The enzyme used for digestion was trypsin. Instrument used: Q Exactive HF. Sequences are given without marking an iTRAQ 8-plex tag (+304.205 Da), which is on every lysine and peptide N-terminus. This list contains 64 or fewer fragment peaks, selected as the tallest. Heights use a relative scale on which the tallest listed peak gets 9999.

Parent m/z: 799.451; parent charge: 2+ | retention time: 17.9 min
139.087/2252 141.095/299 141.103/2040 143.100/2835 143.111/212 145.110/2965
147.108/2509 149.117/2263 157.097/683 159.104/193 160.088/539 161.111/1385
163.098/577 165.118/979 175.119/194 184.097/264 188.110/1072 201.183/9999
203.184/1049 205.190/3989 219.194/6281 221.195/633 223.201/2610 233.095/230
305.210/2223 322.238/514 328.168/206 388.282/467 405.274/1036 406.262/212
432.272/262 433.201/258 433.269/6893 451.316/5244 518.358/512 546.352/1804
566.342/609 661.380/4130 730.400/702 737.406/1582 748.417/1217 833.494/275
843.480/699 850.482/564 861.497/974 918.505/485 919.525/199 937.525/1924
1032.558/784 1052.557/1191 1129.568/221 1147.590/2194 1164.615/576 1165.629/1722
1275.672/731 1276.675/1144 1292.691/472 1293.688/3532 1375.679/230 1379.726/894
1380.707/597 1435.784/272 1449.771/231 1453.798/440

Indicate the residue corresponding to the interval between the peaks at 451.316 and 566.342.
Measured gap 115.026 versus residue mass 115.027: a match to aspartate (D).

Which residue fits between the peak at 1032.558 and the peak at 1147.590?
A difference of 115.032 is observed; it matches aspartate (D), residue mass 115.027.

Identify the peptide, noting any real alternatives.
{"QLDSLGNDK": "99%"}

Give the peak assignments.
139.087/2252[none] 141.095/299[none] 141.103/2040[none] 143.100/2835[none] 143.111/212[none] 145.110/2965[none]
147.108/2509[none] 149.117/2263[none] 157.097/683[none] 159.104/193[none] 160.088/539[none] 161.111/1385[none]
163.098/577[none] 165.118/979[none] 175.119/194[none] 184.097/264[none] 188.110/1072[none] 201.183/9999[none]
203.184/1049[none] 205.190/3989[none] 219.194/6281[none] 221.195/633[none] 223.201/2610[none] 233.095/230[none]
305.210/2223[whole tag] 322.238/514[none] 328.168/206[none] 388.282/467[none] 405.274/1036[a1] 406.262/212[none]
432.272/262[none] 433.201/258[none] 433.269/6893[b1] 451.316/5244[y1] 518.358/512[a2] 546.352/1804[b2]
566.342/609[y2] 661.380/4130[b3] 730.400/702[b4-H2O] 737.406/1582[y4] 748.417/1217[b4] 833.494/275[a5]
843.480/699[b5-H2O] 850.482/564[y5] 861.497/974[b5] 918.505/485[b6] 919.525/199[none] 937.525/1924[y6]
1032.558/784[b7] 1052.557/1191[y7] 1129.568/221[b8-H2O] 1147.590/2194[b8] 1164.615/576[none] 1165.629/1722[y8]
1275.672/731[none] 1276.675/1144[none] 1292.691/472[none] 1293.688/3532[none] 1375.679/230[none] 1379.726/894[none]
1380.707/597[none] 1435.784/272[none] 1449.771/231[none] 1453.798/440[none]

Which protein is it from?
Keratin 8 (A0A3Q1GSQ6), residues 174 to 182 (not unique: other genes encoding it, 1).

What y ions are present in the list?
y1, y2, y4, y5, y6, y7 and y8.

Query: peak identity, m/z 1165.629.
mz=1165.629; ion=y8; description=the last 8 residues (LDSLGNDK), charge 1+